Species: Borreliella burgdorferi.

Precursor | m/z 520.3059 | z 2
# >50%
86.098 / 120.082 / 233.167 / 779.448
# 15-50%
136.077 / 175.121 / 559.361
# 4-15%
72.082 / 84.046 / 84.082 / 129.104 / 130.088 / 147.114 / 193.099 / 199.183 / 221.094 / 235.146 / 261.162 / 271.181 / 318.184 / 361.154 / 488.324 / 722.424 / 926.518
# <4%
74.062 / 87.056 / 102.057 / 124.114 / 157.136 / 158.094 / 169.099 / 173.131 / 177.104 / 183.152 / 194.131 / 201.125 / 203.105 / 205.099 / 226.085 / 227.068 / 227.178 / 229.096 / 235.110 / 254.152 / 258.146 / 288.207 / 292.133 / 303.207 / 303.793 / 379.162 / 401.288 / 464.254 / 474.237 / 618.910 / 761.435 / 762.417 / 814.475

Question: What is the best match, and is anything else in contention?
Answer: LFGAM(+15.99)TKKK (confident)

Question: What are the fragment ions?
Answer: 147.11 [y1] | 722.42 [y6] | 779.45 [y7] | 926.52 [y8] | 261.16 [b2] | 318.18 [b3] | 129.10 [y1-H2O] | 130.09 [y1-NH3] | 761.44 [y7-H2O] | 762.42 [y7-NH3] | 233.17 [a2] | 177.10 [internal FG-CO] | 205.10 [internal FG] | 74.06 [imm. T] | 84.08 [imm. K-NH3] | 86.10 [imm. L/I] | 120.08 [imm. F]

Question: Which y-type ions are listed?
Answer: y1, y6, y7 and y8.